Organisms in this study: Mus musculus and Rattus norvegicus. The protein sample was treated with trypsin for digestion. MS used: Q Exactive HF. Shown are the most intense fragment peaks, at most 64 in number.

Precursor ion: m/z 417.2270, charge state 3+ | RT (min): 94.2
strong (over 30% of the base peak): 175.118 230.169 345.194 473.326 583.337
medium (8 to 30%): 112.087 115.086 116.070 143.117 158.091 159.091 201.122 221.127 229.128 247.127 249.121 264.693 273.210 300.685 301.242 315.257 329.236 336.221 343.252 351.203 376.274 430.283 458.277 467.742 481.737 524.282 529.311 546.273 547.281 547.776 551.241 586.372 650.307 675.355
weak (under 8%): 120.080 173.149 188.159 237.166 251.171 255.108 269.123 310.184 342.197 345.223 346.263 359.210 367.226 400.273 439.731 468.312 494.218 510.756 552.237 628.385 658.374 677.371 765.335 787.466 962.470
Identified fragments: [(175.12, "y1+"), (345.22, "y3+"), (494.22, "y4+"), (551.24, "y5+"), (650.31, "y6+"), (765.34, "y7+"), (329.24, "b1+"), (300.69, "b3++"), (962.47, "b7+"), (481.74, "b7++"), (158.09, "y1-NH3+"), (468.31, "b2-NH3+"), (583.34, "b3-NH3+"), (301.24, "a1+"), (112.09, "Imm-R-NH3"), (230.17, "cleaved tag")]
First choice: [+229.1629]-VRDVGC[+45.9877]GLR
P(correct): 99%
Modified residues: a TMT 6/10/11-plex tag on the N-terminus and methylthio (MMTS) blocking on C6 | Backbone bonds with an ion: 8 of 8 | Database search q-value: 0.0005 | Order taken from the database: none